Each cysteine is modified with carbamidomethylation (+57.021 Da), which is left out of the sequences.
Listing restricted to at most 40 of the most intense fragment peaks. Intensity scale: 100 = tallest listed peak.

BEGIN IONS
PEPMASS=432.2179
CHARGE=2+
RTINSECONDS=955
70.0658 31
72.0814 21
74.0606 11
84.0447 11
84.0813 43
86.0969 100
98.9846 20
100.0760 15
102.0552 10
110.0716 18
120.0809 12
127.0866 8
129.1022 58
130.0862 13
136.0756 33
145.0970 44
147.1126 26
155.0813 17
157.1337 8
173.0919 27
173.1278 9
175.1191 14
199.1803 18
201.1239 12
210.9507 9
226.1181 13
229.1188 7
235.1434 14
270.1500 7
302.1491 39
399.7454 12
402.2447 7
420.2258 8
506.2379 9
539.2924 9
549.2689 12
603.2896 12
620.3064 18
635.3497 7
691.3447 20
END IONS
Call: ATAAECLK
Probability correct: 99%
Formula: C35H62N10O13S
Precursor mass error: -0.7 ppm
Measured neutral mass: 862.421 Da
Stretches of unproven order: A1-T2, C6-L7
Annotated peaks: T immonium (74.0606), E-H2O immonium (84.0447), K-NH3 immonium (84.0813), L/I immonium (86.0969), E immonium (102.0552), y1-H2O (129.1022), y1-NH3 (130.0862), a2 (145.0970), y1 (147.1126), b2-H2O (155.0813), b2 (173.0919), b3-H2O (226.1181), y3 (420.2258), y4 (549.2689), y5 (620.3064), y6 (691.3447)

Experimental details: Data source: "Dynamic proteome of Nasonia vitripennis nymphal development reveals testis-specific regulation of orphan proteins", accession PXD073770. The sample derives from Nasonia vitripennis. Proteins were proteolysed with trypsin. The peptides were measured on Q Exactive HF.